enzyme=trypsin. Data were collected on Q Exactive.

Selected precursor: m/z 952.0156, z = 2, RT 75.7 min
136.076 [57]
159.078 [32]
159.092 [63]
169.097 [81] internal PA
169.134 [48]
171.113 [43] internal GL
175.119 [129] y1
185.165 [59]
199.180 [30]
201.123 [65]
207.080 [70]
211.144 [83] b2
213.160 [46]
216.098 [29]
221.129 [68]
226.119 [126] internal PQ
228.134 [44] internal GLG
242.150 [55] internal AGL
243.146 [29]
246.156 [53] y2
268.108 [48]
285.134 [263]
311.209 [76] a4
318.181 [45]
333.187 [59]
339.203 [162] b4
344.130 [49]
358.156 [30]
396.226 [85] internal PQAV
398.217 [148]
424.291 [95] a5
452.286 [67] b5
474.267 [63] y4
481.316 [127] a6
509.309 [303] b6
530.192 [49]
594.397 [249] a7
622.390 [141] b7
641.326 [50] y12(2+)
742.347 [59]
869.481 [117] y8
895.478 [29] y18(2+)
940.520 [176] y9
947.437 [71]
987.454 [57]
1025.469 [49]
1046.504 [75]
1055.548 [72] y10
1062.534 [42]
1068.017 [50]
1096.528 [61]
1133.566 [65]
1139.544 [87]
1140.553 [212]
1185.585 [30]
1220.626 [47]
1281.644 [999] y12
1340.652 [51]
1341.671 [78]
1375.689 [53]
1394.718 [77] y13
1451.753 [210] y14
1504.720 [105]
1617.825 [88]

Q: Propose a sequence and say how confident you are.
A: {"LPAGLGLPEDAPQAVVEAR": 0.99}

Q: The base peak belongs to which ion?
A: The identity of the m/z 1281.644 peak is y12: the last 12 residues (PEDAPQAVVEAR), charge 1+.

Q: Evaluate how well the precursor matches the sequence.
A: m/z calculated: 952.0178. Resulting error: -2.3 ppm.